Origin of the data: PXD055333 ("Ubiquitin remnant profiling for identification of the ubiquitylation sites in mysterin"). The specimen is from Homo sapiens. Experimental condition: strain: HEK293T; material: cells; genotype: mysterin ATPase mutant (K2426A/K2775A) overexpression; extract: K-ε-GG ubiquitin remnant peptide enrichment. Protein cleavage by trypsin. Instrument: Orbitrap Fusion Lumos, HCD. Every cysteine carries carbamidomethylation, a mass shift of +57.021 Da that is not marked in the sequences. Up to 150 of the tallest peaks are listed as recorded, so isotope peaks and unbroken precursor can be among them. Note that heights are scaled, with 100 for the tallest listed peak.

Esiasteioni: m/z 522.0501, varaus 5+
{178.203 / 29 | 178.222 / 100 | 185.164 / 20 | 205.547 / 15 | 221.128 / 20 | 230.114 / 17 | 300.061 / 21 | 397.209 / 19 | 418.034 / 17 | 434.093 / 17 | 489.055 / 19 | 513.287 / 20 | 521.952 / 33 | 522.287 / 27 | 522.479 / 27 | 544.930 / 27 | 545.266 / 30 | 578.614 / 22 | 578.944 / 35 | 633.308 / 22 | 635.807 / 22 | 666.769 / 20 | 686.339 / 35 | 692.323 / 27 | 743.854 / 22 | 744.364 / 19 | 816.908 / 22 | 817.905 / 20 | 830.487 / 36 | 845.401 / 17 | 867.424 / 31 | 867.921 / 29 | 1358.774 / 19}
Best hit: GAEHITTYTFNTHK[+114.0429]AQHTFCK - probable
Error: +0.4 ppm | Backbone bonds with an ion: 5 of 20 | Neutral mass: 2605.214 Da | Residues whose order the peaks leave open: G1-Y8, F10-N11, H13-Q16, H17-K21
Fragment annotation: y5+ (692.323) | y9++ (635.807) | y10++ (686.339) | y12++ (816.908) | y12+++ (544.930) | y13++ (867.424) | y13+++ (578.614) | a3+ (230.114) | y12+++ M+1 (545.266) | y13+++ M+1 (578.944) | y13++ M+1 (867.921)